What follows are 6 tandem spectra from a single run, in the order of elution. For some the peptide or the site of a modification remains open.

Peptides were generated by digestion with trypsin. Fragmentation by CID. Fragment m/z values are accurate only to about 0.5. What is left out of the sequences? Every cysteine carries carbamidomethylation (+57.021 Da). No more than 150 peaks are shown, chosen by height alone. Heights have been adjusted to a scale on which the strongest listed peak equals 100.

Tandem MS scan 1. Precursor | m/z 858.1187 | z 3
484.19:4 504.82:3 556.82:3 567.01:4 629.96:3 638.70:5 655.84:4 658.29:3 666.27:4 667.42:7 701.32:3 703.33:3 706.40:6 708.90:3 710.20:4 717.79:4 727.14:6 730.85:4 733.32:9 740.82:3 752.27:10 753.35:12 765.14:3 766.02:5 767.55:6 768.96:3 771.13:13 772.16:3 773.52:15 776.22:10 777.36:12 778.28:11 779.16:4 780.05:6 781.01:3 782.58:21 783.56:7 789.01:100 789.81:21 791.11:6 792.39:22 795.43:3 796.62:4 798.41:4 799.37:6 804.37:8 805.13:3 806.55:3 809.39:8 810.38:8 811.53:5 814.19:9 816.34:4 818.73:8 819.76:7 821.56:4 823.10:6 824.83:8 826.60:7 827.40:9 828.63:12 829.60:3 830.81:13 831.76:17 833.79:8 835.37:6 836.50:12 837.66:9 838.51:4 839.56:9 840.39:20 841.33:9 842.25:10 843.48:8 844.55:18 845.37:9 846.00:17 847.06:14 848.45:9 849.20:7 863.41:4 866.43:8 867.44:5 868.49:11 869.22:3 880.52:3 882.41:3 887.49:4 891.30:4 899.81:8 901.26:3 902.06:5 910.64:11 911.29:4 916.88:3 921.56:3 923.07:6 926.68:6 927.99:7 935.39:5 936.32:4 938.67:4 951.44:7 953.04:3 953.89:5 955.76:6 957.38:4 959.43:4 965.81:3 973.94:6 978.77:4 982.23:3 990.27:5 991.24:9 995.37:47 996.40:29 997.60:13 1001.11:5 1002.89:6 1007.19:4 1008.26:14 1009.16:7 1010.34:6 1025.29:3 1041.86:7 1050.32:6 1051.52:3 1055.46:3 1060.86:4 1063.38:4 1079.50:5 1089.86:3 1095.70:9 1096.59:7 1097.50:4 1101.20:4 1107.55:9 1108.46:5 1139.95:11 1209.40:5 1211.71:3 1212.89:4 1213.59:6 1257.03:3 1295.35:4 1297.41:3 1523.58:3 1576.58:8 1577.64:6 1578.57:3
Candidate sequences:
1) LRSPVISIEPPSSTVQQGQDASFK via the M+1 peak: probable, 85%
Monoisotopic mass: 2570.3340 Da
Peak labels: 666.27 (b6); 733.32 (b14^2); 752.27 (y7); 753.35 (b7); 773.52 (b15-H2O^2); 782.58 (b15^2); 789.01 (y15^2); 848.45 (b8-H2O); 866.43 (b8); 867.44 (b8 M+1); 910.64 (b17^2); 991.24 (y9-NH3); 995.37 (b9); 996.40 (b9 M+1); 1008.26 (y9); 1009.16 (y9 M+1); 1107.55 (y10); 1108.46 (y10 M+1); 1139.95 (b22^2); 1576.58 (y15); 1577.64 (y15 M+1)

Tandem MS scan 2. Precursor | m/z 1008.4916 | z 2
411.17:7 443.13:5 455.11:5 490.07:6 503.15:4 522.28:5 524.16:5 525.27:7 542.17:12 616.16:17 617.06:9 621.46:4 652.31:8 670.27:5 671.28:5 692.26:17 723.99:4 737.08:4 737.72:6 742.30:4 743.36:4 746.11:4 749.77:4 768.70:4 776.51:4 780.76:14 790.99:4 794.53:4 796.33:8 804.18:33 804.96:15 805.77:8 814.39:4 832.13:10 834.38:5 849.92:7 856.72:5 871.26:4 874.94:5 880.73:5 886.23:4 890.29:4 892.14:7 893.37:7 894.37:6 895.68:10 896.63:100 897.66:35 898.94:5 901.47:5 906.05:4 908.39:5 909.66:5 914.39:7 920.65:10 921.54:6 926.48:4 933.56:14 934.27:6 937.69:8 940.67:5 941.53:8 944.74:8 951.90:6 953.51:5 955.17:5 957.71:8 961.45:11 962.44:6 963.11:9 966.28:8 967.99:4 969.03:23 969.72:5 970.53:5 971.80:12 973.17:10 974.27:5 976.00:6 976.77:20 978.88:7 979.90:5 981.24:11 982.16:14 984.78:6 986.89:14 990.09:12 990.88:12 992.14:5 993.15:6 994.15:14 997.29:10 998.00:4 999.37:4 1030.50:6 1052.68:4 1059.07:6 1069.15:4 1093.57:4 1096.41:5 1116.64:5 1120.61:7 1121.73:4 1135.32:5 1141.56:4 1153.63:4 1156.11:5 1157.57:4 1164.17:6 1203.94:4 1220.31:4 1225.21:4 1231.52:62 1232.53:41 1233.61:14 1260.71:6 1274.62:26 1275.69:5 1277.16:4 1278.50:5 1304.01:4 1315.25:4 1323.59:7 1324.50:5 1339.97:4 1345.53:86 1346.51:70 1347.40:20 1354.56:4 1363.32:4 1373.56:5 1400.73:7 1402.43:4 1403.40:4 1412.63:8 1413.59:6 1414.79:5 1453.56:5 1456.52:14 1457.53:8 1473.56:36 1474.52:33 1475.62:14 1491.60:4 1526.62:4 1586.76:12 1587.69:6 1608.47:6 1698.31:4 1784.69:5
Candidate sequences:
1) EVTVIQPLQDAEAMEEGR via the M+1 peak: probable, 90%
Monoisotopic mass: 2013.9677 Da
Peak labels: 411.17 (b4-H2O); 490.07 (y4); 524.16 (b5-H2O); 542.17 (b5); 652.31 (b6-H2O); 670.27 (b6); 692.26 (y6); 804.18 (y7-NH3); 1135.32 (y10); 1231.52 (y11-NH3); 1232.53 (y11-NH3 M+1); 1323.59 (b12); 1324.50 (b12 M+1); 1345.53 (y12); 1346.51 (y12 M+1); 1456.52 (y13-NH3); 1457.53 (y13-NH3 M+1); 1473.56 (y13); 1474.52 (y13 M+1); 1586.76 (y14); 1587.69 (y14 M+1)

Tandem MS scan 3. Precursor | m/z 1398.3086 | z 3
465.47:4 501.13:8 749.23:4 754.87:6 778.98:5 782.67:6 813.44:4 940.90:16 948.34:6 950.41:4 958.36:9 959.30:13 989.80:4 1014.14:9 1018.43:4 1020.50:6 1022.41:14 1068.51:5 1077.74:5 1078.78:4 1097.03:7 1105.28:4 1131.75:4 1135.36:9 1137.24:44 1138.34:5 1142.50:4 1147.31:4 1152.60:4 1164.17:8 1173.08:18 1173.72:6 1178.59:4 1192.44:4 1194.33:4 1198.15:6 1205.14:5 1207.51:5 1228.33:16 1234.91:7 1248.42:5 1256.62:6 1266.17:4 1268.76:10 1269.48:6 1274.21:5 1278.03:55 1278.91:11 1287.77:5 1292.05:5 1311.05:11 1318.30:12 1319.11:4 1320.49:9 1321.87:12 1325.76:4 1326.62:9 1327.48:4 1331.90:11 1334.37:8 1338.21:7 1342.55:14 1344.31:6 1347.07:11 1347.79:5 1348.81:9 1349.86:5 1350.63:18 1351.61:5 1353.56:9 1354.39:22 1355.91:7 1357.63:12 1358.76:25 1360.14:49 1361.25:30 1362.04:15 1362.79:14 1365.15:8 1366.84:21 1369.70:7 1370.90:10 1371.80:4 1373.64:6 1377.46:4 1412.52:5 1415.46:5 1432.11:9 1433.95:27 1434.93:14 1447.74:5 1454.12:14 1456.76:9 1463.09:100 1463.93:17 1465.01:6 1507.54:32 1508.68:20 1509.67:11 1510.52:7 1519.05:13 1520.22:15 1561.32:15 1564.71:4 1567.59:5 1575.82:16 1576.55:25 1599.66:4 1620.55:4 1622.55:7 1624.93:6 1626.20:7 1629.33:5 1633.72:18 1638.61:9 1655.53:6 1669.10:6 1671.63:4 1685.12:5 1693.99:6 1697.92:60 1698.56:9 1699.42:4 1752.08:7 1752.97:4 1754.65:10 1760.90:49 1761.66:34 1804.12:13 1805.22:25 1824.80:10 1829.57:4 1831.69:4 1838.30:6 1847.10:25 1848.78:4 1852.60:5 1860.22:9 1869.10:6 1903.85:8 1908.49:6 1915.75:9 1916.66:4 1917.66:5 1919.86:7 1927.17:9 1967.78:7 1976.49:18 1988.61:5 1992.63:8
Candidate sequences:
1) IQVDESPSADLLGSPEPLATQ(+0.98)QPQEEEEHCASSMPWAK: possible, 60%
2) IQVDESPSADLLGSPEPLATQQPQEEEEHCASSMPWAK via the M+1 peak: unlikely, 25%
3) IQVDESPSADLLGSPEPLATQQ(+0.98)PQEEEEHCASSMPWAK: unlikely, 5%
Peak labels, taking the likeliest candidate: 501.13 (y4); 958.36 (y16^2); 1022.41 (y17^2); 1137.24 (y19^2); 1164.17 (y20-H2O^2); 1173.08 (y20^2); 1268.76 (b12); 1278.03 (y22^2); 1318.30 (y36^3); 1325.76 (b13); 1342.55 (y23^2); 1463.09 (y26^2); 1576.55 (y28^2); 1633.72 (y29^2); 1638.61 (b16); 1760.90 (y32^2); 1805.22 (y33^2); 1847.10 (b34^2); 1848.78 (b18); 1915.75 (y16); 1916.66 (y16 M+1); 1919.86 (b19); 1927.17 (y35^2); 1976.49 (y36^2); 1988.61 (b36^2)

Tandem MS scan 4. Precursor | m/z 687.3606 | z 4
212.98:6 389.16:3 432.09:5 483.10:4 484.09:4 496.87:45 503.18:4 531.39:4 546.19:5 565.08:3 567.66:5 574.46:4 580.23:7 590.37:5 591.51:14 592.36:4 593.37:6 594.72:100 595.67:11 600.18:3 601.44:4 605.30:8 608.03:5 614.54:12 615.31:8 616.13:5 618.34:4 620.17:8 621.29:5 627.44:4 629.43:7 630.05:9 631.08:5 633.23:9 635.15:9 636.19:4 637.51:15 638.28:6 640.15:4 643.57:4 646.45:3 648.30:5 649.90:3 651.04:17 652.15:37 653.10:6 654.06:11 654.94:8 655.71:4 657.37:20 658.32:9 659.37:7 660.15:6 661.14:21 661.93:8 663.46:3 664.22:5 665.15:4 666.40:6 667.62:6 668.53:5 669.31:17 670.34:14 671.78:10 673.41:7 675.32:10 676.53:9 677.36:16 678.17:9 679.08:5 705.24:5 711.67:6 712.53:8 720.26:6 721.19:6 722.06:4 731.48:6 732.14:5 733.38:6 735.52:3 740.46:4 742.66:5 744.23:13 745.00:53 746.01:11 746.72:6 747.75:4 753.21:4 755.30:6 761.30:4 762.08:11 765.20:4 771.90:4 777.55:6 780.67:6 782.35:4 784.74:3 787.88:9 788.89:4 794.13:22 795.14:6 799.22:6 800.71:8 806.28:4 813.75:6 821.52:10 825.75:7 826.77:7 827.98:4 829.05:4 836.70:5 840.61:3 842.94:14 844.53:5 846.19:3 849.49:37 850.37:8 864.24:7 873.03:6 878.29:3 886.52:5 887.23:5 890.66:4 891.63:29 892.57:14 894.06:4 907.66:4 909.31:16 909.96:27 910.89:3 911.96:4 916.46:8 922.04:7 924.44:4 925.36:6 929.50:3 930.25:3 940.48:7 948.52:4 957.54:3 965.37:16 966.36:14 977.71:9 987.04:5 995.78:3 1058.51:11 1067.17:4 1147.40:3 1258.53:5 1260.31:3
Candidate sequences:
1) SLFSSAENEPPVPLVGNWRPPQ(+0.98)PVK: possible, 60%
2) SLFSSAENEPPVPLVGN(+0.98)WRPPQPVK: unlikely, 30%
Localization is not certain.
Peak labels, taking the likeliest candidate: 496.87 (y13^3); 593.37 (b6); 594.72 (y16^3); 630.05 (b12^2); 666.40 (y6); 669.31 (b13-H2O^2); 745.00 (y13^2); 842.94 (y15^2); 849.49 (y23^3); 891.63 (y16^2); 965.37 (b9); 1258.53 (b12)

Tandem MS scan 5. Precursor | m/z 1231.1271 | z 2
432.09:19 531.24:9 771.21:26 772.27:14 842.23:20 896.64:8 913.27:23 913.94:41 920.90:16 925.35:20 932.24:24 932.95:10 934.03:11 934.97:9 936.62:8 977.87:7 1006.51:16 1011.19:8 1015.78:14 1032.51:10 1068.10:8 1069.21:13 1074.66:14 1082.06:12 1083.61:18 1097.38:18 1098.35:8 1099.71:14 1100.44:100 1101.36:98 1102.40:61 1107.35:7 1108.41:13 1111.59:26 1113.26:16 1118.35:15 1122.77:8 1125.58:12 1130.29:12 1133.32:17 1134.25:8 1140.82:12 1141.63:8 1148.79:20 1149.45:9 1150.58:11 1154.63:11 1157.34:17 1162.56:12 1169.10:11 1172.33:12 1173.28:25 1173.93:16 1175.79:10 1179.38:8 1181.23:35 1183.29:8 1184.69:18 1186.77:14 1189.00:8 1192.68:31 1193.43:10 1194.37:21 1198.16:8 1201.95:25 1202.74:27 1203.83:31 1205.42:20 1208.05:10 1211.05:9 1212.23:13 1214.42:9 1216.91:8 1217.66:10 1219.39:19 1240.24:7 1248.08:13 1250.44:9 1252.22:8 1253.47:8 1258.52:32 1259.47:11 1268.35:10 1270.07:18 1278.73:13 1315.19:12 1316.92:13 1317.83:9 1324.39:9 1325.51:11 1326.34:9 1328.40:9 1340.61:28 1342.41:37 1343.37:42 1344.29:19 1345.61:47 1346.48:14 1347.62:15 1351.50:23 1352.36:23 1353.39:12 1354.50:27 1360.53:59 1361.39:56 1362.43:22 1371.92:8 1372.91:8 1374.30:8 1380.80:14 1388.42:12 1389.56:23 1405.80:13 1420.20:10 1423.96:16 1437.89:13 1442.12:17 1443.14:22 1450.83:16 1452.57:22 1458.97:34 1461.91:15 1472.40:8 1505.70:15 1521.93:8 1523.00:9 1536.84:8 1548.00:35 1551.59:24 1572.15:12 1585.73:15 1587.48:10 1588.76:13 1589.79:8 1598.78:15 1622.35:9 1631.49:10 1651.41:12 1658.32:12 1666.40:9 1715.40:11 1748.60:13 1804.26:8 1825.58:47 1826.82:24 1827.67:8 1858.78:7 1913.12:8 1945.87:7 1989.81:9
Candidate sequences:
1) GSDVILQCEISGTPPFEVVWVK via the M+1 peak: unlikely, 35%
Peak labels: 432.09 (y3); 531.24 (y4); 1097.38 (b10-H2O); 1100.44 (y9); 1258.52 (y11); 1342.41 (b13-H2O); 1345.61 (y12); 1346.48 (y12 M+1); 1360.53 (b13); 1361.39 (b13 M+1); 1458.97 (y13); 1536.84 (b15-H2O); 1858.78 (y16-NH3)

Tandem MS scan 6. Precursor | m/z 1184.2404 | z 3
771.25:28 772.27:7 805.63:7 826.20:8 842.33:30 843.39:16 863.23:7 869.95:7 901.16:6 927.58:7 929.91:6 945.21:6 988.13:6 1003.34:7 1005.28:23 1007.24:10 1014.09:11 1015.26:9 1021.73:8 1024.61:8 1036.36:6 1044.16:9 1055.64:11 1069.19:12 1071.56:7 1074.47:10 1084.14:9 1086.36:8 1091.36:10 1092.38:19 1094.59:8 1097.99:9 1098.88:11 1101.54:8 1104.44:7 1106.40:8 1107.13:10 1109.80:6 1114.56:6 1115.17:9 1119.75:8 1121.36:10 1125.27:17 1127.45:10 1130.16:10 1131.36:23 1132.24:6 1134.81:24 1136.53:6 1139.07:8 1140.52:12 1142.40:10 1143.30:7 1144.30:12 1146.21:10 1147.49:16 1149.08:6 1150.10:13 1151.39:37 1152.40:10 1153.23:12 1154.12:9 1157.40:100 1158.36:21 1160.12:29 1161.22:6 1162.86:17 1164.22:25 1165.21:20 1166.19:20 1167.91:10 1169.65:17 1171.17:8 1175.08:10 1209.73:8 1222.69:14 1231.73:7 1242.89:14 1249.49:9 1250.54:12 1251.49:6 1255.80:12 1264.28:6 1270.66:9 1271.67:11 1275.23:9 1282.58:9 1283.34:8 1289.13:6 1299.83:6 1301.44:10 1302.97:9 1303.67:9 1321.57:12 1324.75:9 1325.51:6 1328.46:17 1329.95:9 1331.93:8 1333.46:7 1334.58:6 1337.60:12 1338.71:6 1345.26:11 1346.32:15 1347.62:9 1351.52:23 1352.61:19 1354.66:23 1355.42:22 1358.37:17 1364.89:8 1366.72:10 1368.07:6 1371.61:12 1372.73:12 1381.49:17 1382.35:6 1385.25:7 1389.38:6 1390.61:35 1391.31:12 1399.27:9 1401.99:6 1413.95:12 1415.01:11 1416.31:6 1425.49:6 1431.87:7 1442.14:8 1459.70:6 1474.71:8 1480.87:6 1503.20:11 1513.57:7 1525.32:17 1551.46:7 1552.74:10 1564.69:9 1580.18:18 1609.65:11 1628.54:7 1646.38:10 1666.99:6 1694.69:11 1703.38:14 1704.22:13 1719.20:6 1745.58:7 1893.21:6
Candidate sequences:
1) M(+15.99)FIIDKVDGDVCSLNEFSITGSTYAPEGEVLK: possible, 55%
2) MFILDKVEGDTCSLNEFSITGSTYAPIGEVQ(+0.98)K: unlikely, 25%
The fragments do not clearly separate these candidates.
Peak labels, taking the likeliest candidate: 771.25 (y7); 772.27 (y7 M+1); 842.33 (y8); 843.39 (y8 M+1); 863.23 (b7); 1005.28 (y9); 1044.16 (b18^2); 1071.56 (y20^2); 1106.40 (y10); 1151.39 (y21^2 or b20^2); 1249.49 (b11); 1250.54 (y12); 1251.49 (y12 M+1); 1351.52 (y13); 1352.61 (y13 M+1); 1390.61 (b25^2); 1609.65 (b14); 1646.38 (b30^2)